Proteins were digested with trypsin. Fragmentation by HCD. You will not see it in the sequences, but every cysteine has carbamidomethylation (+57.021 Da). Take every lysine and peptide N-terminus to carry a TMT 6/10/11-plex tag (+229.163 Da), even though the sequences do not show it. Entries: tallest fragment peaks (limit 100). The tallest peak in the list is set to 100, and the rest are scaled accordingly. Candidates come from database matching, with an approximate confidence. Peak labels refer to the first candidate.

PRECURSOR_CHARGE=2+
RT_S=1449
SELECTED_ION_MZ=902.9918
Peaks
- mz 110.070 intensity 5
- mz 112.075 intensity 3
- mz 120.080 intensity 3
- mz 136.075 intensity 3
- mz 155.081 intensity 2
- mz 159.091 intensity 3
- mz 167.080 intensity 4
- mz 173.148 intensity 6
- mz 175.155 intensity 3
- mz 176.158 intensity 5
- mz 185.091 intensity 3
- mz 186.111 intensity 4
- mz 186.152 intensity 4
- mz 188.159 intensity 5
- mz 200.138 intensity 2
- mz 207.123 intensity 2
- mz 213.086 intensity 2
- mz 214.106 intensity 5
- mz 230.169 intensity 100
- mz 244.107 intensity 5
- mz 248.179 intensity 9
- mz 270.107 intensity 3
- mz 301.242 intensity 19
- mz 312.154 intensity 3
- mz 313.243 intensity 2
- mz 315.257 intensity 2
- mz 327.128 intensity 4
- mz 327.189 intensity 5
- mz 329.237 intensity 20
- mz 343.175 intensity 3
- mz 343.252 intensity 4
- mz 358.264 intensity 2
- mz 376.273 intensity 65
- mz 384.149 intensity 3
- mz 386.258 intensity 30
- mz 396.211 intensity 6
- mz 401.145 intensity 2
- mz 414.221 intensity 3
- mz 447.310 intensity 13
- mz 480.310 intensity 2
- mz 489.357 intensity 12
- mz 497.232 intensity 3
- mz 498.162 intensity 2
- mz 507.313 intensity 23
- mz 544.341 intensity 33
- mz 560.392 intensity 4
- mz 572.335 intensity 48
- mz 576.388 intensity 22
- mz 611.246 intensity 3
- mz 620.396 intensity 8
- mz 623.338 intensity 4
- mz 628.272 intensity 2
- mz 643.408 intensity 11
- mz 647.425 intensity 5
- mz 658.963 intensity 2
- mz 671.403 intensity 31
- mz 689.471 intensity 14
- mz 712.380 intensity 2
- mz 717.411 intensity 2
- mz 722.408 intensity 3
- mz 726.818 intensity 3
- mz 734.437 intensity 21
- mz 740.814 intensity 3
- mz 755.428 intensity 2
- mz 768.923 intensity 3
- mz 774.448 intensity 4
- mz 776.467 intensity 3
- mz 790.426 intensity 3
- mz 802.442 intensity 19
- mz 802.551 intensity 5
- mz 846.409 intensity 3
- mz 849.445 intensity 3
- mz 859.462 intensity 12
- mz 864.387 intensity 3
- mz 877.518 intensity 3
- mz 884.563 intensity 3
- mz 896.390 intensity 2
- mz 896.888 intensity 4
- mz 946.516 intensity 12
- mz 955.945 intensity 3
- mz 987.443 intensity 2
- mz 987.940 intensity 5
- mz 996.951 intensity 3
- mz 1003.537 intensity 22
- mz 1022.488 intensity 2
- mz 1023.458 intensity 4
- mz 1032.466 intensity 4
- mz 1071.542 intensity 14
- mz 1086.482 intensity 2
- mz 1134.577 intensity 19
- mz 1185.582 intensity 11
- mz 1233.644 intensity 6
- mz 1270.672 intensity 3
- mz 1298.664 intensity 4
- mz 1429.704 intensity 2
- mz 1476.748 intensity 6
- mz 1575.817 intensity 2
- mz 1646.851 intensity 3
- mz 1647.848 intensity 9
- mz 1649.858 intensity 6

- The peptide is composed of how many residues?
  Its length is 12 residues.

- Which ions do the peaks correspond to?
  376.273 -> y1, 507.313 -> y2, 620.396 -> y3, 734.437 -> y4, 946.516 -> y6, 1003.537 -> y7, 1134.577 -> y8, 1233.644 -> y9, 1476.748 -> y11, 329.237 -> b1, 386.258 -> b2, 572.335 -> b3, 671.403 -> b4, 802.442 -> b5, 859.462 -> b6, 1071.542 -> b8, 1185.582 -> b9, 1298.664 -> b10, 1429.704 -> b11, 717.411 -> y4-17, 301.242 -> a1, 358.264 -> a2, 544.341 -> a3, 643.408 -> a4, 774.448 -> a5, 1270.672 -> a10, 155.081 -> internal GP, 185.091 -> internal PD-28, 213.086 -> internal PD, 244.107 -> internal GW, 270.107 -> internal GPD, 327.128 -> internal PDN, 343.175 -> internal GWV, 384.149 -> internal GPDN, 401.145 -> internal MGPD, 159.091 -> Imm-W, 230.169 -> tag ion

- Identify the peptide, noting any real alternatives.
  VGWVMGPDNIMK
Match confidence: firm, 99%

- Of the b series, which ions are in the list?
  b1, b2, b3, b4, b5, b6, b8, b9, b10 and b11.

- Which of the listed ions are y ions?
  y1, y2, y3, y4, y6, y7, y8, y9 and y11.